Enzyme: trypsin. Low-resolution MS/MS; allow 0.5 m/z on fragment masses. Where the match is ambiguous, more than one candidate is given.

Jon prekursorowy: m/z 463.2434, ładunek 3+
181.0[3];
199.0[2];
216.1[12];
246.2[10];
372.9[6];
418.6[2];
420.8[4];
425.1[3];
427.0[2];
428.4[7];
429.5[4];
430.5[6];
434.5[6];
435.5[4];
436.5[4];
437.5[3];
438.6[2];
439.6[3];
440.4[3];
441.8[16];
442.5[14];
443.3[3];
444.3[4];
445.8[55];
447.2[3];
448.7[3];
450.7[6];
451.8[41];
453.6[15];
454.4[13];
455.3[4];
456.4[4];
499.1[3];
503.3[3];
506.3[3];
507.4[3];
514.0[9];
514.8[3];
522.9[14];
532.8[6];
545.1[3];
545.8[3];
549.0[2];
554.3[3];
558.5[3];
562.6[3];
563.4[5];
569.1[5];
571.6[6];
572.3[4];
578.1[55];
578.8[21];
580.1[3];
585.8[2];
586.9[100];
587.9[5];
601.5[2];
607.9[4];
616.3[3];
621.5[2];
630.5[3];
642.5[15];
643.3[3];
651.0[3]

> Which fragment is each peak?
246.2 y2 | 503.3 y4 | 616.3 y5 | 522.9 y9++ | 586.9 y10++ | 216.1 b2 | 514.0 y9-H2O++

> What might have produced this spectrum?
{"SQQQGDKLQEVK": "almost certain"}